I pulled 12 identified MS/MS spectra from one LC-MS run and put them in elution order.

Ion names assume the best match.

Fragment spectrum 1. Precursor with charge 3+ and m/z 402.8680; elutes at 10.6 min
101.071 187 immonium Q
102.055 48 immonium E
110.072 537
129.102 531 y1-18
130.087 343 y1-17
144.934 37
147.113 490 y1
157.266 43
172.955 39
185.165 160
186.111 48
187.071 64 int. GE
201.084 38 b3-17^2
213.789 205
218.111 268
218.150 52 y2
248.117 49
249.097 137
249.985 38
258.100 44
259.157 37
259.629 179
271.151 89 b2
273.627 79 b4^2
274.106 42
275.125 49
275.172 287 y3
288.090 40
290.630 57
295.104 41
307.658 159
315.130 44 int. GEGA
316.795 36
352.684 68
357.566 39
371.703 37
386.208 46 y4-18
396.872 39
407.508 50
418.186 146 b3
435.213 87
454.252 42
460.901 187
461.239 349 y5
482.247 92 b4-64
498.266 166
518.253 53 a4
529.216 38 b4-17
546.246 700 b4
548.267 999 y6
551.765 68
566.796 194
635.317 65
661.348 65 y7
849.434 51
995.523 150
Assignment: NRM[+15.9949]QLSGEGAK
Confidence: near certain
Precursor error: -0.1 ppm | Intensity explained: 58% | Source protein: Mitochondrial 2-oxoglutarate/malate carrier protein (Slc25a11, Q9CR62) | Order taken from the database: N1-R2, G7-E8

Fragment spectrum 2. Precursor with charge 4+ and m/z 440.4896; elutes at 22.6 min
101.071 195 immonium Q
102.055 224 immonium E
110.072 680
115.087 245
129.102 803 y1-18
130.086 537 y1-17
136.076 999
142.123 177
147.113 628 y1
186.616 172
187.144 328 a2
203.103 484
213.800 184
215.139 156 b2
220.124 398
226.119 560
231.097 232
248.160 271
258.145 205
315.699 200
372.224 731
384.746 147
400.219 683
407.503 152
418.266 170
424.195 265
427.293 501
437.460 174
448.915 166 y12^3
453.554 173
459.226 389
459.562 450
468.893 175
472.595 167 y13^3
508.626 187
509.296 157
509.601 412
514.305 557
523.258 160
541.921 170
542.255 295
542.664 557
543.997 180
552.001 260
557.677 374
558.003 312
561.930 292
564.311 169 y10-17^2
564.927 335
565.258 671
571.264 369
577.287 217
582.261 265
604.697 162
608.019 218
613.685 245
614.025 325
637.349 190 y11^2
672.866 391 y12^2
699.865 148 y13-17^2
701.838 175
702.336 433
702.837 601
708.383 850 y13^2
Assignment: LTEAAEQNKEAIRSAK
Confidence: very likely
Precursor error: +1.2 ppm | Intensity explained: 23% | Source protein: Neurofilament medium polypeptide (Nefm, P08553) | Order taken from the database: L1-T2, E6-A15

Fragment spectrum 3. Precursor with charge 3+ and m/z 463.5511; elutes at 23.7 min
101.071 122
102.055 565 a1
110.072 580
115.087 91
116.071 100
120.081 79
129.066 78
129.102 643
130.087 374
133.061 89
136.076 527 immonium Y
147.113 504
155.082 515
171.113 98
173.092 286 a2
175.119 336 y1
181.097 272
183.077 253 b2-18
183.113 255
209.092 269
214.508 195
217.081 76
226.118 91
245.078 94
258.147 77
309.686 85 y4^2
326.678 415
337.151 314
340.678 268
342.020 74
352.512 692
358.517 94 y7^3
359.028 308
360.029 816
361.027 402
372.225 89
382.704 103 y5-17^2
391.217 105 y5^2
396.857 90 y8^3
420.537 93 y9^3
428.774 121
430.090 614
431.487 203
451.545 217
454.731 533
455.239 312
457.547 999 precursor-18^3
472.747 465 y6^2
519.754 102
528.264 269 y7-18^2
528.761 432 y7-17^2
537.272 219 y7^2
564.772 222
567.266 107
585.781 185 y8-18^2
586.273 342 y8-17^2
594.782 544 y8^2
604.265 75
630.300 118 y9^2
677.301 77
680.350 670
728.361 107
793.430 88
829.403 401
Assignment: EADEYYMRRR
Confidence: near certain
Precursor error: +0.9 ppm | Intensity explained: 34% | Source protein: Protein shisa-6 (Shisa6, Q3UH99) | Order taken from the database: M7-R9

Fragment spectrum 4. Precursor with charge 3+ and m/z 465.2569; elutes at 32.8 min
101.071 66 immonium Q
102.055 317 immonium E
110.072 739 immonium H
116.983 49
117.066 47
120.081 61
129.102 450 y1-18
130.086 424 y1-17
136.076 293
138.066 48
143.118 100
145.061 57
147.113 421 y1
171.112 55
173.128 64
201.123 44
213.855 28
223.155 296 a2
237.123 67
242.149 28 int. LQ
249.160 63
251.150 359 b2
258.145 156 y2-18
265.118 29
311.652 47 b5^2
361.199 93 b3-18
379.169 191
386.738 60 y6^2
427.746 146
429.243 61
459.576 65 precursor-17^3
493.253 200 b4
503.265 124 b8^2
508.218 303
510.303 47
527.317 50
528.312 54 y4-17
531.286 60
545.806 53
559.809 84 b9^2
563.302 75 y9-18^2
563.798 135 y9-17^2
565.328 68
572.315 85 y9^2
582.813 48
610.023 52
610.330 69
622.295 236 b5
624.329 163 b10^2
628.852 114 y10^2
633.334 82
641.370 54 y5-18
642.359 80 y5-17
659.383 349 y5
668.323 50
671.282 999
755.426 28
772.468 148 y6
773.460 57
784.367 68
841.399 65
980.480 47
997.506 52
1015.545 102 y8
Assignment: HLQNEINRLEK
Confidence: near certain
Precursor error: +1.1 ppm | Intensity explained: 61% | Source protein: Sacsin (Sacs, Q9JLC8) | Order taken from the database: N7-R8

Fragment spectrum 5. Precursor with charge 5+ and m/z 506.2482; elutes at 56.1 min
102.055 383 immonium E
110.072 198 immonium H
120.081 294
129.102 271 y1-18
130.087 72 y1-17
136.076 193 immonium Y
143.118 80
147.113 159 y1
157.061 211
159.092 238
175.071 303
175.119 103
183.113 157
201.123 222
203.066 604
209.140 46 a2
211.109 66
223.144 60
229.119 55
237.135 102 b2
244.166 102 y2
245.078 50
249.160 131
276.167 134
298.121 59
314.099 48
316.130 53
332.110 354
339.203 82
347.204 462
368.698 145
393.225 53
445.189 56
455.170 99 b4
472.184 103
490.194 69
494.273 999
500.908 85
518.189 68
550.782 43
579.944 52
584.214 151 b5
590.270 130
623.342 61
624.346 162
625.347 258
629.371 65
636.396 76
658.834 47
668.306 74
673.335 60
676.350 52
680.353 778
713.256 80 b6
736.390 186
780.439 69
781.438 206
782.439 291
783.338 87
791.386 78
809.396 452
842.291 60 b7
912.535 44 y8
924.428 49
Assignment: HVCDEEEVEGHHTIYIGVHVPK
Confidence: very likely
Precursor error: +3.3 ppm | Intensity explained: 19% | Source protein: Electrogenic sodium bicarbonate cotransporter 1 (Slc4a4, O88343) | Order taken from the database: H1-V2, C3-D4, V8-I14, Y15-V20
Probably co-isolated: SDEWFATR, charge 2, m/z 506.23; its peaks: 175.119 (y1); 203.066 (b2); 276.167 (y2); 332.110 (b3); 347.204 (y3); 494.273 (y4); 518.189 (b4); 680.353 (y5); 809.396 (y6); 924.428 (y7)

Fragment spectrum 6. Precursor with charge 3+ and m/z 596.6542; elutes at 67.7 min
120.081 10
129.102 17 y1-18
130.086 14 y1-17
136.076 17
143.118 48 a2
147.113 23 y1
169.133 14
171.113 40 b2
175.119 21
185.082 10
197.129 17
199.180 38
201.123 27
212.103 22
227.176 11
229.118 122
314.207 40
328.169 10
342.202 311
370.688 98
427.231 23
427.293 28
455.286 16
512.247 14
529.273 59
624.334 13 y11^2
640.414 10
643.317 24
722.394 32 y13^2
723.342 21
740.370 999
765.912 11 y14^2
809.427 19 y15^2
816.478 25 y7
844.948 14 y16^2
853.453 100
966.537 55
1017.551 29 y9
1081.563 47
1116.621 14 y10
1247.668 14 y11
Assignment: VASSPVMVSNPATRMLK
Confidence: very likely
Precursor error: -1.4 ppm | Intensity explained: 13% | Source protein: Host cell factor 1 (Hcfc1, Q61191) | Order taken from the database: P5-V6, S9-N10, P11-L16

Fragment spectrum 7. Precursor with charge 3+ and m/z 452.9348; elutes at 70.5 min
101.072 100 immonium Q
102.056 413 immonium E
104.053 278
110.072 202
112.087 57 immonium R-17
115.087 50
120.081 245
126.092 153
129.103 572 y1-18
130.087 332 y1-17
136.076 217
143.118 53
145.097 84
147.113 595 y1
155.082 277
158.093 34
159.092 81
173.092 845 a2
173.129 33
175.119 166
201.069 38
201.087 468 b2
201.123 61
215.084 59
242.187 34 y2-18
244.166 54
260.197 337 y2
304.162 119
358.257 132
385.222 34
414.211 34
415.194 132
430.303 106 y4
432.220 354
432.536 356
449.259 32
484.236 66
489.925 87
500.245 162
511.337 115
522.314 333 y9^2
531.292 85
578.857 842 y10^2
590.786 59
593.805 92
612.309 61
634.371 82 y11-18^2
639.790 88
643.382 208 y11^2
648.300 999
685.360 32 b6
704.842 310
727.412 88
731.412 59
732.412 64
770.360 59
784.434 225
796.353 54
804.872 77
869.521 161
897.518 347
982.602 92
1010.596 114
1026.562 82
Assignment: AELSRQLEGILK
Confidence: near certain
Precursor error: +3.9 ppm | Intensity explained: 44% | Source protein: Dystonin (Dst, Q91ZU6) | Order taken from the database: S4-Q6, L7-E8, G9-I10
Probably co-isolated: RIDDGHRLCNDLMSCVQER, charge 5, m/z 452.81; its peaks: 175.119 (y1); 304.162 (y2); 385.222 (b3); 432.220 (y3); 500.245 (b4); 531.292 (y4)

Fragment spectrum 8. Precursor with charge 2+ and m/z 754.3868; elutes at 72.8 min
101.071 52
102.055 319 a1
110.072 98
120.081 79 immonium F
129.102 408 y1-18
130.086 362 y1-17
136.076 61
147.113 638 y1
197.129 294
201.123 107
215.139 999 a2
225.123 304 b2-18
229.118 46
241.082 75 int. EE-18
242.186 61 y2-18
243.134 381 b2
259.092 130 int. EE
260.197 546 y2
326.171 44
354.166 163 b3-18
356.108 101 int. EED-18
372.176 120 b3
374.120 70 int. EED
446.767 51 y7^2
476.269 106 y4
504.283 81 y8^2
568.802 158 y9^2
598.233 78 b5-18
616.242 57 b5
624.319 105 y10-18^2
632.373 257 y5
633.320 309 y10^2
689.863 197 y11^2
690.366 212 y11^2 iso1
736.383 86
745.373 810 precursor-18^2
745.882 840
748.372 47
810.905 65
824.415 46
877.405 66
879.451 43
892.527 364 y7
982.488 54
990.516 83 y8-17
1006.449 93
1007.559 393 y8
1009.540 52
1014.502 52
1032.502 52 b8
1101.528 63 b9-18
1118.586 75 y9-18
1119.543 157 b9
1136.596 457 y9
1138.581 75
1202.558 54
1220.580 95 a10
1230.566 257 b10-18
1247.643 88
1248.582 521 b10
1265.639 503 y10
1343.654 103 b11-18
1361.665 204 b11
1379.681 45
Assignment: ELEEDFIRSELK
Confidence: near certain
Precursor error: +1.6 ppm | Intensity explained: 81% | Source protein: Coactosin-like protein (Cotl1, Q9CQI6) | Order taken from the database: F6-I7

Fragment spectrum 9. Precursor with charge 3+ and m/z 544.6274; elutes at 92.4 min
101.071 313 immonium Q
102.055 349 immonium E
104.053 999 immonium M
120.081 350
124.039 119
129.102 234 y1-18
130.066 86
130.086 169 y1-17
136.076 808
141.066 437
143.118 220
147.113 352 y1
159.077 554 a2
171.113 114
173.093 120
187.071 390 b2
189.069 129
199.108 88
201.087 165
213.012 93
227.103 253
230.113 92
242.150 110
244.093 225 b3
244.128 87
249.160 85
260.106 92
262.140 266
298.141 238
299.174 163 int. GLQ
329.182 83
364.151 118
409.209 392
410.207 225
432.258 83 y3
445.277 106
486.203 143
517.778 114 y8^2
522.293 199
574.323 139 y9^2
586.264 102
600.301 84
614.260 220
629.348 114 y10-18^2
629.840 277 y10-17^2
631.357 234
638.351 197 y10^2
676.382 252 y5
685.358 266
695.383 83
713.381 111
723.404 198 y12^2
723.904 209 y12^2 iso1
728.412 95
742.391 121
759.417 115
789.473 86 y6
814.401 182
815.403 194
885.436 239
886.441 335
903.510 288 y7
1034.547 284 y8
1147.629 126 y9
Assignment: GEGLQLMNLMLREK
Confidence: near certain
Precursor error: +4.2 ppm | Intensity explained: 45% | Source protein: Beta-catenin-like protein 1 (Ctnnbl1, Q9CWL8) | Order taken from the database: G1-E2, M10-L11, R12-E13
Probably co-isolated: MGAPEAGMAEYLFDK, charge 3, m/z 543.92; its peaks: 189.069 (b2); 260.106 (b3); 262.140 (y2); 409.209 (y3); 486.203 (b5); 522.293 (y4); 614.260 (b7); 685.358 (y5); 814.401 (y6); 885.436 (y7)

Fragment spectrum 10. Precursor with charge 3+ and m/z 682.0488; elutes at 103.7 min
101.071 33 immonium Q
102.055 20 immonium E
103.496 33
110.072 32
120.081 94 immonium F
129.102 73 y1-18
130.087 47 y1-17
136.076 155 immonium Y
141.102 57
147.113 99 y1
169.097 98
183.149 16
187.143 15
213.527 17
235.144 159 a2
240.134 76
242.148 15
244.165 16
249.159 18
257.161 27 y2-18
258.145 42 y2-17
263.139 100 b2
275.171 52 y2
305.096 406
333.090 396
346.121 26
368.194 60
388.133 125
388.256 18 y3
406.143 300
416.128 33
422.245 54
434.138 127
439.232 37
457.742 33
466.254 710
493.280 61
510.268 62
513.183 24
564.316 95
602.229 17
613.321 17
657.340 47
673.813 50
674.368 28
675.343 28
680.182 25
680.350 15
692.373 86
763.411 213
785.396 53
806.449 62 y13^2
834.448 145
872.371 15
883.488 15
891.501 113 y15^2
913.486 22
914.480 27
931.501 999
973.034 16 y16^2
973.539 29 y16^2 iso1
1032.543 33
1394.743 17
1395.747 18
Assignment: VYLGPPRLFQELQDLQK
Confidence: very likely
Precursor error: +4.5 ppm | Intensity explained: 19% | Source protein: Rho guanine nucleotide exchange factor 10-like protein (Arhgef10l, A2AWP8) | Order taken from the database: L3-G4, P5-D14

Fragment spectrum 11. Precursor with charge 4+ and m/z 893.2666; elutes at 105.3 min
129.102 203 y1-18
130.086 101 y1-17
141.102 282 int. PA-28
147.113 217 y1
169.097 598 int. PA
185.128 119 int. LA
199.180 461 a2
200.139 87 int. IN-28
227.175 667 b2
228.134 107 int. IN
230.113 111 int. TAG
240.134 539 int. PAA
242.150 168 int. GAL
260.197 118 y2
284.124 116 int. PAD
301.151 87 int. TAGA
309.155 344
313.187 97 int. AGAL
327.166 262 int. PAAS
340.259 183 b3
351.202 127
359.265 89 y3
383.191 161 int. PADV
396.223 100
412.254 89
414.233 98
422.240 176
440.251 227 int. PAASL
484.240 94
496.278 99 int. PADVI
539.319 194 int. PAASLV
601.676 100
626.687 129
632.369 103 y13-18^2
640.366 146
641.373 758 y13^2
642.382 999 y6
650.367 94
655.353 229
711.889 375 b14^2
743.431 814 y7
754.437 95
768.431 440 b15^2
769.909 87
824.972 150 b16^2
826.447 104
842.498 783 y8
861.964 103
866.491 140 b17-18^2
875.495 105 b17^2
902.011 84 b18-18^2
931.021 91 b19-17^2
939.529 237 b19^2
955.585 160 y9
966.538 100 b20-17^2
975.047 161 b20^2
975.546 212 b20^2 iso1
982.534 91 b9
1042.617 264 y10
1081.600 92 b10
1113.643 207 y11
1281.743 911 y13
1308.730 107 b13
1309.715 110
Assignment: LLLADENGRVGGINLLTAGALAGVPAASLVTPADVIK
Confidence: near certain
Precursor error: +5.1 ppm | Intensity explained: 85% | Source protein: Electrogenic aspartate/glutamate antiporter SLC25A12, mitochondrial (Slc25a12, Q8BH59) | Order taken from the database: A4-R9, G11-I13, A18-G19, L21-V24, P25-A26, P32-D34

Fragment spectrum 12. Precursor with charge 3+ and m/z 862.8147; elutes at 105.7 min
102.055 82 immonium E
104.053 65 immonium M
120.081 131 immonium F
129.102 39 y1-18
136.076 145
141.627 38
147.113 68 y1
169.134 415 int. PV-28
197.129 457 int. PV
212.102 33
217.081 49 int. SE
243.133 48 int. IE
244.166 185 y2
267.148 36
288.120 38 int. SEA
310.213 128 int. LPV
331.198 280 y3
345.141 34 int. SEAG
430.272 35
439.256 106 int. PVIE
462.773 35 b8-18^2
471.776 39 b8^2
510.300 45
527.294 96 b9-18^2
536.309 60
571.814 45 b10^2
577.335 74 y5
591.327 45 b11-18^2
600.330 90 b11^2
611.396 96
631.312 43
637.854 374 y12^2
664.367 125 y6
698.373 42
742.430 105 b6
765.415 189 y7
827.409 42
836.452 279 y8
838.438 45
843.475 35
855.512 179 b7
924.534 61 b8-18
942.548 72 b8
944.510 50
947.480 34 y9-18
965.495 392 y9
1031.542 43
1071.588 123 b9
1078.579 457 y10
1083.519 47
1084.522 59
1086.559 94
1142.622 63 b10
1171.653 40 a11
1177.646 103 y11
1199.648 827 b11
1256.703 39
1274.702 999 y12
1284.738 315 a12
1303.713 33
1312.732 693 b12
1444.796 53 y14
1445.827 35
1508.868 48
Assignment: IRLIDMLSEAGLPVIEATSFVSPK
Confidence: near certain
Precursor error: +3.2 ppm | Intensity explained: 88% | Source protein: Hydroxymethylglutaryl-CoA lyase, mitochondrial (Hmgcl, P38060) | Order taken from the database: I1-M6, F20-V21

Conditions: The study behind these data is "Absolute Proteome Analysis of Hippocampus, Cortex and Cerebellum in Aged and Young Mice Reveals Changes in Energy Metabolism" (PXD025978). Species sampled: Mus musculus. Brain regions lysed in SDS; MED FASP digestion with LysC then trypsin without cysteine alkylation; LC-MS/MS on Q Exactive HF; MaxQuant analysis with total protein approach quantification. Proteins were cut into peptides with trypsin. Precursors were fragmented using HCD; instrument: Q Exactive HF.